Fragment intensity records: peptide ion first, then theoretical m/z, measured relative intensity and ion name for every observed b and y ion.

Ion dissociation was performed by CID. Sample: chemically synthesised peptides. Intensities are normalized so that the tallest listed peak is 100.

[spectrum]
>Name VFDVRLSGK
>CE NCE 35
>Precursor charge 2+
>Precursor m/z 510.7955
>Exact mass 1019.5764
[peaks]
147.113|2 "y1"
204.134|8 "y2"
247.144|19 "b2"
291.166|8 "y3"
330.214|34 "y6++"
362.171|31 "b3"
365.716|1 "b6++"
387.727|27 "y7++"
404.250|10 "y4"
409.232|3 "b7++"
437.743|2 "b8++"
461.239|85 "b4"
560.352|19 "y5"
617.341|14 "b5"
659.420|57 "y6"
730.425|9 "b6"
774.447|100 "y7"
817.457|15 "b7"
874.478|15 "b8"
921.515|14 "y8"

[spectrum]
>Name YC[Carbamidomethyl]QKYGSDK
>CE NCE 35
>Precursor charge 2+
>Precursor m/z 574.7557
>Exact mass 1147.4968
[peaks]
262.140|8 "y2"
324.101|46 "b2"
349.172|6 "y3"
400.673|2 "b6++"
406.193|30 "y4"
413.209|4 "y7++"
444.189|4 "b7++"
452.160|16 "b3"
493.224|86 "y8++"
501.703|12 "b8++"
569.257|52 "y5"
580.255|4 "b4"
697.352|44 "y6"
743.318|18 "b5"
800.340|8 "b6"
825.410|100 "y7"
887.372|6 "b7"
985.441|18 "y8"
1002.399|54 "b8"

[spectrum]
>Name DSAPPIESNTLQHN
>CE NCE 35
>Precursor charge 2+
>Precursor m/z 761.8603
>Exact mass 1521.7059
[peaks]
581.293|2 "b6"
625.312|100 "y11++"
660.831|10 "y12++"
695.833|2 "b13++"
704.347|1 "y13++"
710.336|4 "b7"
726.353|1 "y6"
813.385|7 "y7"
942.428|6 "y8"
1152.564|4 "y10"
1249.617|3 "y11"

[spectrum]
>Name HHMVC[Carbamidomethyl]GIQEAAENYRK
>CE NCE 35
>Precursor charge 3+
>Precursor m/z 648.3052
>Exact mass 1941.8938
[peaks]
275.125|10 "b2"
290.664|2 "y4++"
303.214|1 "y2"
355.185|2 "y5++"
361.647|3 "b6++"
390.704|2 "y6++"
406.166|3 "b3"
418.189|4 "b7++"
426.222|5 "y7++"
466.277|2 "y3"
482.218|6 "b8++"
490.743|3 "y8++"
505.234|3 "b4"
546.739|16 "b9++"
554.773|4 "y9++"
580.320|5 "y4"
582.258|8 "b10++"
611.315|5 "y10++"
617.776|8 "b11++"
639.826|17 "y11++"
665.265|2 "b5"
682.298|2 "b12++"
709.363|10 "y5"
719.841|9 "y12++"
722.286|6 "b6"
769.375|18 "y13++"
780.400|13 "y6"
820.851|2 "b14++"
835.370|100 "b7"
851.437|8 "y7"
898.901|5 "b15++"
903.425|21 "y15++"
963.429|3 "b8"
980.480|7 "y8"
1092.471|3 "b9"
1108.538|4 "y9"

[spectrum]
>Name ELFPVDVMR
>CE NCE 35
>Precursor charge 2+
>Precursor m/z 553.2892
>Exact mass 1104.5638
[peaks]
175.119|6 "y1"
243.134|17 "b2"
260.631|6 "y4++"
306.159|17 "y2"
310.165|2 "y5++"
358.692|79 "y6++"
390.202|23 "b3"
405.228|12 "y3"
432.226|40 "y7++"
487.255|8 "b4"
488.768|6 "y8++"
520.255|25 "y4"
586.324|2 "b5"
619.323|8 "y5"
701.350|4 "b6"
716.376|100 "y6"
800.419|2 "b7"
863.444|23 "y7"
931.459|2 "b8"
976.528|8 "y8"

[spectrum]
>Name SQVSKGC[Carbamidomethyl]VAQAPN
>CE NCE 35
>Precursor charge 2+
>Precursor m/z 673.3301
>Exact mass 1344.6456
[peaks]
216.098|3 "b2"
230.114|38 "y2"
301.151|20 "y3"
315.166|5 "b3"
402.198|2 "b4"
429.209|6 "y4"
459.229|1 "b9++"
500.246|16 "y5"
516.251|1 "y10++"
523.258|5 "b10++"
530.293|4 "b5"
558.777|14 "b11++"
565.785|8 "y11++"
587.315|4 "b6"
599.315|9 "y6"
607.303|21 "b12++"
629.814|2 "y12++"
747.345|8 "b7"
816.367|6 "y8"
846.414|34 "b8"
917.451|17 "b9"
944.462|4 "y9"
1031.494|12 "y10"
1045.510|42 "b10"
1116.547|100 "b11"
1130.562|6 "y11"
1213.599|4 "b12"

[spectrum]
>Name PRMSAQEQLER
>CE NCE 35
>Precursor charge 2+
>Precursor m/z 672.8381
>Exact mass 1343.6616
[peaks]
254.161|27 "b2"
272.139|4 "b5++"
304.162|7 "y2"
336.168|3 "b6++"
337.677|1 "y5++"
385.202|8 "b3"
400.690|8 "b7++"
417.246|7 "y3"
437.225|6 "y7++"
464.719|18 "b8++"
472.234|8 "b4"
521.261|4 "b9++"
543.271|24 "b5"
545.304|61 "y4"
546.261|13 "y9++"
585.782|10 "b10++"
624.312|48 "y10++"
800.372|69 "b7"
802.405|14 "y6"
873.442|21 "y7"
928.431|24 "b8"
960.474|38 "y8"
1041.515|21 "b9"
1091.515|100 "y9"
1170.557|96 "b10"

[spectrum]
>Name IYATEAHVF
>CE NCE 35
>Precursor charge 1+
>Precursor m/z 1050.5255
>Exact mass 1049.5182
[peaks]
402.214|3 "y3"
473.251|4 "y4"
602.293|1 "y5"
649.319|3 "b6"
703.341|3 "y6"
774.378|3 "y7"
786.378|43 "b7"
885.446|100 "b8"

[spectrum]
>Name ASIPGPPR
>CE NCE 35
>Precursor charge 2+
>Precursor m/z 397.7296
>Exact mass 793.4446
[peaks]
262.153|89 "y5++"
272.172|14 "y2"
318.695|17 "y6++"
369.224|4 "y3"
426.235|4 "b5"
523.287|100 "b6"
636.383|1 "y6"

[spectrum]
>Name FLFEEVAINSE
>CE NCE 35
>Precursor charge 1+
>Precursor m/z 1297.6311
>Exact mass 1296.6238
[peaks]
533.257|1 "y5"
537.271|1 "b4"
632.325|1 "y6"
666.313|3 "b5"
761.368|3 "y7"
765.382|19 "b6"
836.419|56 "b7"
949.503|100 "b8"
1037.479|6 "y9"
1063.546|26 "b9"
1150.578|38 "b10"

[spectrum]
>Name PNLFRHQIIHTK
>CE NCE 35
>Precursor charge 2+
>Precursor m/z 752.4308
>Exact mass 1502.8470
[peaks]
248.160|8 "y2"
325.187|3 "b3"
385.219|19 "y3"
447.241|8 "b7++"
472.255|7 "b4"
498.303|16 "y4"
503.783|17 "b8++"
560.325|17 "b9++"
590.341|3 "y9++"
611.388|10 "y5"
628.357|58 "b5"
646.883|6 "y10++"
679.378|93 "b11++"
703.904|8 "y11++"
739.446|4 "y6"
765.415|7 "b6"
876.505|10 "y7"
893.474|15 "b7"
1006.558|45 "b8"
1032.606|4 "y8"
1119.642|100 "b9"
1179.675|2 "y9"
1256.701|16 "b10"